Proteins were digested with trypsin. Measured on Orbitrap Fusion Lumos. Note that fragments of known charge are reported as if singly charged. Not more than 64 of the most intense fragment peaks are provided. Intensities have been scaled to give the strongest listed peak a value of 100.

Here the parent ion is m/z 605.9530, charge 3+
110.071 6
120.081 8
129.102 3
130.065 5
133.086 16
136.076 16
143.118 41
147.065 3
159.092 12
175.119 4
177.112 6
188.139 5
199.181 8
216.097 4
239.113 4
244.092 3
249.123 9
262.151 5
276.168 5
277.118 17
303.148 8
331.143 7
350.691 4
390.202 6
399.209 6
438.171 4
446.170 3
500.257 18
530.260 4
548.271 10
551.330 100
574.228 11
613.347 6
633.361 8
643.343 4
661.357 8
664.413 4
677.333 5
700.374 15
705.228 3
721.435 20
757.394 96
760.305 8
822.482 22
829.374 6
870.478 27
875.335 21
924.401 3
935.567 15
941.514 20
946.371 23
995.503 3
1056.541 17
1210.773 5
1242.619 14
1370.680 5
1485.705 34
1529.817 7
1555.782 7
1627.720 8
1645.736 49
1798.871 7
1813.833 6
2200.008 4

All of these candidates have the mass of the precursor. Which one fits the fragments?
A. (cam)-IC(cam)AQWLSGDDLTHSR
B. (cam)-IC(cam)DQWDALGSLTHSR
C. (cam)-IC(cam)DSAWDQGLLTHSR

B, which is (cam)-IC(cam)DQWDALGSLTHSR.

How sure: 0.85
Identified fragments: 110.071 = imm H, 143.118 = a1, 159.092 = imm W, 175.119 = y1, 216.097 = int. DQ-CO, 239.113 = int. TH, 244.092 = int. DQ, 262.151 = y2, 303.148 = a2, 331.143 = b2, 350.691 = y6++, 399.209 = y3, 446.170 = b3, 500.257 = y4, 574.228 = b4, 677.333 = y12-NH3++, 700.374 = y6, 757.394 = y7, 760.305 = b5, 870.478 = y8, 875.335 = b6, 941.514 = y9, 946.371 = b7, 1056.541 = y10, 1242.619 = y11, 1370.680 = y12, 1485.705 = y13, 1627.720 = y14-H2O, 1645.736 = y14